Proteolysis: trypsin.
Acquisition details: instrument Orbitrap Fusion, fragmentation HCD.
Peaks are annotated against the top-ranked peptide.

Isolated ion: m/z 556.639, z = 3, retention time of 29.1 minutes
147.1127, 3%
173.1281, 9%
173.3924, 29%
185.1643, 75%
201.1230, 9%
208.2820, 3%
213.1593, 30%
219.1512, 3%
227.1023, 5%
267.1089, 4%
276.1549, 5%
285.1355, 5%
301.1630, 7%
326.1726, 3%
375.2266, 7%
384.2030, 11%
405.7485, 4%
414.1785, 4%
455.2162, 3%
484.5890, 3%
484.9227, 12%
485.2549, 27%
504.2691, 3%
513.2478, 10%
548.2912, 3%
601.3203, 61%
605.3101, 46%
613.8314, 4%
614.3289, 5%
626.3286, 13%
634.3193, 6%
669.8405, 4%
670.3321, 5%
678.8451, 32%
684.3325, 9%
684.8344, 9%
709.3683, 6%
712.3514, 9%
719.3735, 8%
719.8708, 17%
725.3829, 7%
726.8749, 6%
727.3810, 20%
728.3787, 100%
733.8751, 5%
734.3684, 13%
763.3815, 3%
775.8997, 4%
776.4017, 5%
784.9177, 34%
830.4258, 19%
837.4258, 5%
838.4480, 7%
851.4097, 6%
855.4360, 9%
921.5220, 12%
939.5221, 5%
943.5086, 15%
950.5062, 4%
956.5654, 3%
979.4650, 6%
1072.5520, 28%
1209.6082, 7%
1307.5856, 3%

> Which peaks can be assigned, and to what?
y1+ = 147.1127, y2+ = 276.1549, y3+ = 375.2266, y4+ = 504.2691, y5+ = 601.3203, y5++ = 301.1630, y7+ = 830.4258, y8+ = 943.5086, y9+ = 1072.5520, y10+ = 1209.6082, y10++ = 605.3101, y11++ = 678.8451, y12++ = 728.3787, y13++ = 784.9177, b2+ = 213.1593, b8+ = 939.5221, y6-NH3+ = 712.3514, y11-H2O++ = 669.8405, y11-NH3++ = 670.3321, y12-H2O++ = 719.3735, y12-NH3++ = 719.8708, y13-NH3++ = 776.4017, b8-H2O+ = 921.5220, a2+ = 185.1643, int. PE = 227.1023, int. HE = 267.1089, int. FH = 285.1355, int. PEV = 326.1726, int. VFH = 384.2030, int. FHE = 414.1785, int. PEVE = 455.2162, int. VFHE = 513.2478

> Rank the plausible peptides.
VIVFHELTQPEVEK - secure, 99%